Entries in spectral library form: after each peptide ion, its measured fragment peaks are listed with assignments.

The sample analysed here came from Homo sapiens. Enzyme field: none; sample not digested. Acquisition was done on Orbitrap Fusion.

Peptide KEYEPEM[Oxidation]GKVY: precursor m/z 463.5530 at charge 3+
101.107 4 a1
102.055 9 imm(E)
110.071 11
113.414 3
114.323 3
116.243 3
122.951 4
126.373 4
128.891 4
129.102 100
131.449 4
136.076 44 imm(Y)
143.565 4
158.541 5
165.055 13
173.443 62
186.124 43
191.910 5
195.077 10
195.112 6
196.386 5
212.139 7
213.123 13
222.384 6
224.103 6
227.102 7
240.134 29 b2-H2O
243.156 5
258.145 14 b2
259.074 6
265.119 27
267.182 9
269.160 6
285.193 12 int GKV
293.114 9
315.799 7
315.840 15
315.866 10
315.888 9
315.907 7
333.158 15 int M[Oxidation]GK
339.127 6
351.167 12
360.029 30
368.230 8
380.194 8
397.720 7
403.200 11 b3-H2O
420.482 11
420.526 15
420.559 10
421.210 29 b3
432.228 11 int M[Oxidation]GKV
466.270 10 y4
479.263 25
532.242 39 b4-H2O
544.227 29
550.251 74 b4
613.305 10 y5
660.336 16
671.808 10
776.345 16 b6
877.109 10
877.313 12
877.428 10
How sure: 99%